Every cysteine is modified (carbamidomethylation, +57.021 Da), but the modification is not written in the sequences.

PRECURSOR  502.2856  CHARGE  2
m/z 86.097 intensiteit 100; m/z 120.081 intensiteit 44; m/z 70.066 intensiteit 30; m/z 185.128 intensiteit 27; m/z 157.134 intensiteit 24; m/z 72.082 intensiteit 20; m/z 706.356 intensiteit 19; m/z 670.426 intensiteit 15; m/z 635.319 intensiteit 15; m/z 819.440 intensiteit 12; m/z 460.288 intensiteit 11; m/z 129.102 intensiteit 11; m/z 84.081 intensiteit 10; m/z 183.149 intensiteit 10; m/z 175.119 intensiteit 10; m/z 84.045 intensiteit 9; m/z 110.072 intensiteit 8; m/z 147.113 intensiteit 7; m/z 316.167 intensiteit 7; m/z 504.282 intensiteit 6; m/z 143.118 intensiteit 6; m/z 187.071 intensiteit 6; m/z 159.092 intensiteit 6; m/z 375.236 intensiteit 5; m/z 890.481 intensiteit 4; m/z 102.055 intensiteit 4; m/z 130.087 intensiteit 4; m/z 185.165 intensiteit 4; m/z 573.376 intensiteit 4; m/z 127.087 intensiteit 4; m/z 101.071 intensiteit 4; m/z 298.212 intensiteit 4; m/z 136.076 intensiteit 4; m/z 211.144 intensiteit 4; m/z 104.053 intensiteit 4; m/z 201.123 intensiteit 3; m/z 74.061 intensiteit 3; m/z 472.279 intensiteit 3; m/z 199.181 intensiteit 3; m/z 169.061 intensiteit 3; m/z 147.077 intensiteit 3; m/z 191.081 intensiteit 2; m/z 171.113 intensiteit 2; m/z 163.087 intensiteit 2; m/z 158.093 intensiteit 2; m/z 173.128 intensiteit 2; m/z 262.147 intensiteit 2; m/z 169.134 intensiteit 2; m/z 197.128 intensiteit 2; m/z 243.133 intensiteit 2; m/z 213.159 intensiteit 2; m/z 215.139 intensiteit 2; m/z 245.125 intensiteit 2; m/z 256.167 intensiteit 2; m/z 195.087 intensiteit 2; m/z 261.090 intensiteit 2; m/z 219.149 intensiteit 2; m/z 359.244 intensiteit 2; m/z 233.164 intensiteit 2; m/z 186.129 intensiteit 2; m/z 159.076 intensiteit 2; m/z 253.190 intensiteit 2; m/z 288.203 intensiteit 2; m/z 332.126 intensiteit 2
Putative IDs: {"LALAMELSR": "99%"}
Modified residues: none
Chemical formula: C43H78N12O13S
Calculated monoisotopic mass: 1002.5532 Da
Precursor error: +3.4 ppm
Explained intensity: 51%
Bonds covered: 7 of 8
Neutral mass: 1002.557 Da
Stretches of unproven order: L7-S8
Peak assignments: E-H2O immonium (84.045); L/I immonium (86.097); E immonium (102.055); M immonium (104.053); a2 (157.134); y1-NH3 (158.093); LS-CO internal (173.128); y1 (175.119); b2 (185.128); LS internal (201.123); EL-CO internal (215.139); EL internal (243.133); y2-NH3 (245.125); ALA internal (256.167); ME internal (261.090); b3 (298.212); LAM internal (316.167); AME internal (332.126); y3 (375.236); y4 (504.282); y5 (635.319); y6 (706.356); y7 (819.440); y8 (890.481)

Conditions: Sample organism: Homo sapiens. Recorded for this sample: material: cell line; strain: OVCAR5. Proteins were subjected to digestion with trypsin. Fragmentation technique: HCD.